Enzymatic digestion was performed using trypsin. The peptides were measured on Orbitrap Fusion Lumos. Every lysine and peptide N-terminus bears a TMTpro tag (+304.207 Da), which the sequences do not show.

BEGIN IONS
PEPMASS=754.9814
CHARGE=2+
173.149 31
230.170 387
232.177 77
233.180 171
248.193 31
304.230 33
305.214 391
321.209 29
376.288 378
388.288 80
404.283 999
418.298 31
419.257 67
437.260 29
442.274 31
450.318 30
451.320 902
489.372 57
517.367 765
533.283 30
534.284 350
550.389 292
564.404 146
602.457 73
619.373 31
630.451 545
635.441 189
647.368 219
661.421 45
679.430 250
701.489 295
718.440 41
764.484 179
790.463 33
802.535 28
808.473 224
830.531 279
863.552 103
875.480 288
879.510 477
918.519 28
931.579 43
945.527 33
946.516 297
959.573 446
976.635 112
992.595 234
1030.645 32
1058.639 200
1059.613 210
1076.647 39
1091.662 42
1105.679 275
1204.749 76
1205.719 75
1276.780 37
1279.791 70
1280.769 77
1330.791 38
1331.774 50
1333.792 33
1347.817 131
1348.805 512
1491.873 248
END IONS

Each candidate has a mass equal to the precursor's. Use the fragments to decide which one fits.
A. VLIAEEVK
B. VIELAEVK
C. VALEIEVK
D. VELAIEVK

A (VLIAEEVK). Matched ions (b and y): 14 for A, 11 for B, 8 for C and 10 for D.

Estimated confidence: 99%
Fragment ions: [(404.28, "b1+"), (451.32, "y1+"), (517.37, "b2+"), (630.45, "b3+"), (879.51, "y5+"), (959.57, "b6+"), (305.21, "whole tag"), (376.29, "a1+"), (701.49, "b4+"), (550.39, "y2+"), (830.53, "b5+"), (1105.68, "y7+"), (679.43, "y3+"), (992.60, "y6+"), (808.47, "y4+"), (1058.64, "b7+"), (602.46, "a3+"), (489.37, "a2+"), (661.42, "y3-H2O+"), (931.58, "a6+"), (790.46, "y4-H2O+"), (1030.65, "a7+"), (802.54, "a5+")]